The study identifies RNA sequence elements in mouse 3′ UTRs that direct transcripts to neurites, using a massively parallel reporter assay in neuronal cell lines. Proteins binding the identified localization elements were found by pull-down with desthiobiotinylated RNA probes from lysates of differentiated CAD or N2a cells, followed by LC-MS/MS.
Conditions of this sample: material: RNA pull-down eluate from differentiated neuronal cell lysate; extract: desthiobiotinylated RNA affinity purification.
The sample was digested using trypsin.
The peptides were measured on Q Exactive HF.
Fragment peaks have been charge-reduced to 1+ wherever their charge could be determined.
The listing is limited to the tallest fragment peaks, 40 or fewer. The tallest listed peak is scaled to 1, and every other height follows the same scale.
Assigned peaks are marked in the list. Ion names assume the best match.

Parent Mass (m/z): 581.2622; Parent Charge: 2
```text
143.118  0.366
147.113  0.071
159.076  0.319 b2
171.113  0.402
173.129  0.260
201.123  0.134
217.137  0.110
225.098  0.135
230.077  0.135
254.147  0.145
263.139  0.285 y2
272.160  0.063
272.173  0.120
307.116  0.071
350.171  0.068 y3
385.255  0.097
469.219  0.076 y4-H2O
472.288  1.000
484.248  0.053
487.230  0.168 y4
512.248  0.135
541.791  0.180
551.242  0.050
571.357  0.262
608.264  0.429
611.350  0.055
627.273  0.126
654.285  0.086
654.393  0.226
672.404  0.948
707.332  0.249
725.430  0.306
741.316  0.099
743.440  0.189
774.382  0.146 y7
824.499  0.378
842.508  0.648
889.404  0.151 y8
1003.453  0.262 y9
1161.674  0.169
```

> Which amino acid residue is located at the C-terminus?
That is phenylalanine (F).

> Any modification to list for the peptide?
No, none.

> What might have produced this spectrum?
SANDSTVHSPF
Assignment confidence: near certain, 99%

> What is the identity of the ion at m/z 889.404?
m/z 889.404 is labelled y8, which refers to the last 8 residues (DSTVHSPF), charge 1+.

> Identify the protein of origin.
Ubiquitin-associated protein 2-like (Ubap2l, Q80X50), residues 428 to 438; number of other genes with the same peptide: 1.

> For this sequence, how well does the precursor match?
Calculated m/z 581.2622 implies an error of 0.0 ppm.

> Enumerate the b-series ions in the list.
b2.